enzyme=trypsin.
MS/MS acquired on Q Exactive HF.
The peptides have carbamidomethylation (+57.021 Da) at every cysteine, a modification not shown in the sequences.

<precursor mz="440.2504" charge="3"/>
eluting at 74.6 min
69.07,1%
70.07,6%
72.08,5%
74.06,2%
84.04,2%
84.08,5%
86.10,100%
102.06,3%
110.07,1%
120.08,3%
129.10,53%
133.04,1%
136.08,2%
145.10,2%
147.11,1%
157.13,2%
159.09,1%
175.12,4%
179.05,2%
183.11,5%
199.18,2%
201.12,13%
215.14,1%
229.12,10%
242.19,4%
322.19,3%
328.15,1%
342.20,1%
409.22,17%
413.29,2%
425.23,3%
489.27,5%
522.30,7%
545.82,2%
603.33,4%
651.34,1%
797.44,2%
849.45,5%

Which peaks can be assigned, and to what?
y1 +R at 175.12, y2 +F at 322.19, y3 +S at 409.22, y4 +I at 522.30, y5 +E at 651.34, y7 +PT at 849.45, y7++ at 425.23, y8++ +K at 489.27, y9++ +I at 545.82, y10++ +D at 603.33, b2 +LD at 229.12, b3 +I at 342.20, b7 at 797.44, a2 at 201.12, IK internal at 242.19, PTE internal at 328.15, imm P at 70.07, imm T at 74.06, imm E-H2O at 84.04, imm K-NH3 at 84.08, imm L/I at 86.10, imm E at 102.06, imm F at 120.08

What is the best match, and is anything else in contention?
LDIKPTEISFR (near certain)